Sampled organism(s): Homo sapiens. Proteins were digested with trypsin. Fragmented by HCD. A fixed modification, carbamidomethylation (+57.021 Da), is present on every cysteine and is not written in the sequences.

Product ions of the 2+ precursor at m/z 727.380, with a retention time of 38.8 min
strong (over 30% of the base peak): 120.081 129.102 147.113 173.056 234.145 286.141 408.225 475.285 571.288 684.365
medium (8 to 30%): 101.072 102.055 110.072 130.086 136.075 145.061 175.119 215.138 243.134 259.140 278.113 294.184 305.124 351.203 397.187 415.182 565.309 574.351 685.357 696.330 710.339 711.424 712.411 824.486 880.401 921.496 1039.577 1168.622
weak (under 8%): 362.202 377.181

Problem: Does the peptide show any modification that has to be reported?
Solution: Yes, it has carbamylation on the N-terminus.

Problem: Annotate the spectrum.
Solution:
y1: 147.113
y2: 234.145
y3: 362.202
y4: 475.285
y5: 574.351
y6: 711.424
y7: 824.486
y9: 1039.577
y10: 1168.622
b1: 173.056
b2: 286.141
b3: 415.182
b7: 880.401
y1-H2O: 129.102
y1-NH3: 130.086
a1: 145.061
imm(Q): 101.072
imm(E): 102.055
imm(H): 110.072

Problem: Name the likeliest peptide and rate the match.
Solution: (carb)-ELESQLHVLQSK
Est. probability: 90%
Alternatives: none

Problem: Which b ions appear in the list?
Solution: b1, b2, b3 and b7.

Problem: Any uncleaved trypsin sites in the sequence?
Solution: None were missed.

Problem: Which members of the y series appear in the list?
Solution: y1, y2, y3, y4, y5, y6, y7, y9 and y10.